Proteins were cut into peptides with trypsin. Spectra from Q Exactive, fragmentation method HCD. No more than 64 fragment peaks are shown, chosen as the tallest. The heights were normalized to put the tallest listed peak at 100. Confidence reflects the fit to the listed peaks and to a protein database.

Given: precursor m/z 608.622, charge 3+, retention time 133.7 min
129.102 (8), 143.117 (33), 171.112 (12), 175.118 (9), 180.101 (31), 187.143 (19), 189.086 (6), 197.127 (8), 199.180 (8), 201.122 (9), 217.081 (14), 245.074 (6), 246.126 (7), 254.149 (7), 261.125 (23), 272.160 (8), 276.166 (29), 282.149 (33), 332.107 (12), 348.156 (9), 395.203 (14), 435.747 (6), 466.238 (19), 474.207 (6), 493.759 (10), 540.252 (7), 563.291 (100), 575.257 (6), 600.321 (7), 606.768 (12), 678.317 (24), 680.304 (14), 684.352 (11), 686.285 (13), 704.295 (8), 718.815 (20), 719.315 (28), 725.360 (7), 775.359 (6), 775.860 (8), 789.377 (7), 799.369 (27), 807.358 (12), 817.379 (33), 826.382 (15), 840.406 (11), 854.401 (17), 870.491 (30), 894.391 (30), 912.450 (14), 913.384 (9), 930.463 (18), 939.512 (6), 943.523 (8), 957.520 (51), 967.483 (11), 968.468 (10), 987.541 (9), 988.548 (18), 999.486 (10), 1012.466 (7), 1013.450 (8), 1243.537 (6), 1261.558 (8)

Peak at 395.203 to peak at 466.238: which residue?
With a residue mass of 71.037, alanine (A) matches the gap of 71.035.

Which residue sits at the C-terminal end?
Residue: arginine (R).

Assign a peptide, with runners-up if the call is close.
EAGPHPDILSEDPAGYR
Estimated probability: 0.99
Lower-ranked matches: none

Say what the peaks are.
- 175.118: y1
- 282.149: y5(2+)
- 332.107: internal-SED
- 395.203: y3
- 466.238: y4
- 474.207: b5-18
- 563.291: y5
- 678.317: y6
- 686.285: b7-18
- 704.295: b7
- 775.359: y14-17(2+)
- 775.860: y14-17(2+) isotope
- 799.369: b8-18
- 807.358: y7
- 817.379: b8
- 894.391: y8
- 912.450: b9-18
- 930.463: b9
- 999.486: b10-18
- 1261.558: b12

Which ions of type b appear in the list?
b7, b8, b9 and b12.

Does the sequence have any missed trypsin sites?
Zero.

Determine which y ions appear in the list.
y1, y3, y4, y5, y6, y7 and y8.